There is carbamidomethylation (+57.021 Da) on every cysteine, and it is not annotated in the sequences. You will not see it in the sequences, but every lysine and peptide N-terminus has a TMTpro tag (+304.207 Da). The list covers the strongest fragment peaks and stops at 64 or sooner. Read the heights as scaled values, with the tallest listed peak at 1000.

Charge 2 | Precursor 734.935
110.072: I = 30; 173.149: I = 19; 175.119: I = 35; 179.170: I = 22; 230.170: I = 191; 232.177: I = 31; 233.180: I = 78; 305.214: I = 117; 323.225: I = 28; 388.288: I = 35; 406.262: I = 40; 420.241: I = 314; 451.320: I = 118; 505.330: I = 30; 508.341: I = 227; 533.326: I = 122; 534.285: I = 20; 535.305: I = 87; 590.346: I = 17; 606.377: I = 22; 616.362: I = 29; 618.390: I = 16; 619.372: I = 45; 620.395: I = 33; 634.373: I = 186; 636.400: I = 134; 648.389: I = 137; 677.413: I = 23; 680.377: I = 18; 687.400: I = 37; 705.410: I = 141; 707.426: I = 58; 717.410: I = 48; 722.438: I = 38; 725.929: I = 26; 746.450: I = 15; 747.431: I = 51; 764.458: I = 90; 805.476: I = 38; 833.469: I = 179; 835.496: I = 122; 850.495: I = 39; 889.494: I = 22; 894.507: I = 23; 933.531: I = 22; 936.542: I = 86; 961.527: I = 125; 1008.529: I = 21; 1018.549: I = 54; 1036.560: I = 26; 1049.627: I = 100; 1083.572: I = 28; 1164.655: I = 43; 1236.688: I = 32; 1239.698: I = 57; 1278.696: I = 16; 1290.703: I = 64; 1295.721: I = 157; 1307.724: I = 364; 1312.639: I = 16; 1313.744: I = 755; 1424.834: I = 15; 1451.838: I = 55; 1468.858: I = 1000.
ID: DLTAQQGK 99%
Modifications: only the fixed ones
Matched intensity: 56%
Backbone bonds with an ion: 7 of 7
Measured neutral mass: 1467.855 Da
Order taken from the database: none
Labelled peaks:
110.072: I = 30 (?); 173.149: I = 19 (?); 175.119: I = 35 (?); 179.170: I = 22 (?); 230.170: I = 191 (?); 232.177: I = 31 (?); 233.180: I = 78 (?); 305.214: I = 117 (cleaved tag); 323.225: I = 28 (?); 388.288: I = 35 (?); 406.262: I = 40 (?); 420.241: I = 314 (b1); 451.320: I = 118 (y1); 505.330: I = 30 (a2); 508.341: I = 227 (y2); 533.326: I = 122 (b2); 534.285: I = 20 (?); 535.305: I = 87 (?); 590.346: I = 17 (?); 606.377: I = 22 (a3); 616.362: I = 29 (b3-H2O); 618.390: I = 16 (y3-H2O); 619.372: I = 45 (y3-NH3); 620.395: I = 33 (?); 634.373: I = 186 (b3); 636.400: I = 134 (y3); 648.389: I = 137 (?); 677.413: I = 23 (a4); 680.377: I = 18 (?); 687.400: I = 37 (b4-H2O); 705.410: I = 141 (b4); 707.426: I = 58 (?); 717.410: I = 48 (?); 722.438: I = 38 (?); 725.929: I = 26 (precursor-H2O^2); 746.450: I = 15 (y4-H2O); 747.431: I = 51 (y4-NH3); 764.458: I = 90 (y4); 805.476: I = 38 (a5); 833.469: I = 179 (b5); 835.496: I = 122 (y5); 850.495: I = 39 (?); 889.494: I = 22 (?); 894.507: I = 23 (?); 933.531: I = 22 (a6); 936.542: I = 86 (y6); 961.527: I = 125 (b6); 1008.529: I = 21 (?); 1018.549: I = 54 (b7); 1036.560: I = 26 (?); 1049.627: I = 100 (y7); 1083.572: I = 28 (?); 1164.655: I = 43 (?); 1236.688: I = 32 (?); 1239.698: I = 57 (?); 1278.696: I = 16 (?); 1290.703: I = 64 (?); 1295.721: I = 157 (?); 1307.724: I = 364 (?); 1312.639: I = 16 (?); 1313.744: I = 755 (?); 1424.834: I = 15 (?); 1451.838: I = 55 (?); 1468.858: I = 1000 (precursor).

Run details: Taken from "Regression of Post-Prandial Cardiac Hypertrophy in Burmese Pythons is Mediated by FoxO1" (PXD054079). Origin (species): Python bivittatus. Recorded for this sample: material: heart ventricle tissue; mixed: pooled feeding timepoints (TMT multiplex). For digestion, trypsin was used. Acquired on Q Exactive HF-X. These are deconvoluted peaks, so an ion of higher charge, the precursor included, can appear at its 1+ m/z.